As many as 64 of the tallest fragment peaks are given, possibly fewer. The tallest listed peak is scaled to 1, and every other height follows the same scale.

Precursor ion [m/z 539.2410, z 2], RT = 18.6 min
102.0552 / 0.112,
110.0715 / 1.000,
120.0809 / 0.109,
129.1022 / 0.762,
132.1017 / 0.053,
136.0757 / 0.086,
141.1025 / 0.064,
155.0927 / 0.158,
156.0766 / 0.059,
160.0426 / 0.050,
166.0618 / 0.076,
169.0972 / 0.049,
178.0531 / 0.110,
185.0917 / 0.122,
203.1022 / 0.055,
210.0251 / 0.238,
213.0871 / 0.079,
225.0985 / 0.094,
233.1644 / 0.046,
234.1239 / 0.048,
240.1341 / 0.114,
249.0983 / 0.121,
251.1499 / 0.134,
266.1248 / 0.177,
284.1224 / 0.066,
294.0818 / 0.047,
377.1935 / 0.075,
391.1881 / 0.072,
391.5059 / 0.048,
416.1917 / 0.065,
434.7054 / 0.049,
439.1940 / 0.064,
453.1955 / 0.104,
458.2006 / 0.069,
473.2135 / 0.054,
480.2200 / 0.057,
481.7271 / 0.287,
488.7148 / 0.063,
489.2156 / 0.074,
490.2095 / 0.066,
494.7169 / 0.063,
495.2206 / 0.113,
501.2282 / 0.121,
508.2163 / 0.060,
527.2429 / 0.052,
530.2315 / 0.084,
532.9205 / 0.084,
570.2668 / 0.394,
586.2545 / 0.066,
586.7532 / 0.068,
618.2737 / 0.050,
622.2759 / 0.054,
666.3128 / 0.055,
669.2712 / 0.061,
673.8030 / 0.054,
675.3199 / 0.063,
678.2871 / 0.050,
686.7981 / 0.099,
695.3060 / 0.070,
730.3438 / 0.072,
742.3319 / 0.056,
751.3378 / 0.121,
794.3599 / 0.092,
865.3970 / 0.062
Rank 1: DPASHPGPHY
Chance of being right: 0.99
Modifications: none; Chemical formula: C48H64N14O15; Monoisotopic mass: 1076.4676 Da; Bonds covered: 6 of 9; Protein: Hyaluronan and proteoglycan link protein 2 (HAPLN2, Q9GZV7); Order not fixed by the main ion series: S4-H5, P8-Y10
Marked peaks: imm. H 110.0715, y5 570.2668, y9^2 481.7271, a2 185.0917, y7 794.3599, imm. Y 136.0757, parent-H2O^2 530.2315, b2 213.0871, b3 284.1224, b5-H2O 490.2095, y3 416.1917, y8 865.3970, b5 508.2163, a5 480.2200, y4 473.2135

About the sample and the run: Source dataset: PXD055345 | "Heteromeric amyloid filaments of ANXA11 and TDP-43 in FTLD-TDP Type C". The sample was sourced from Homo sapiens. The sample: material: prefrontal cortex, sarkosyl-insoluble filament extract; clinical group: FTLD-TDP type C; extract: sarkosyl-insoluble, chymotrypsin digest; fraction: 1. Proteins were cut into peptides with chymotrypsin. How were the spectra acquired? On Q Exactive Plus, using HCD.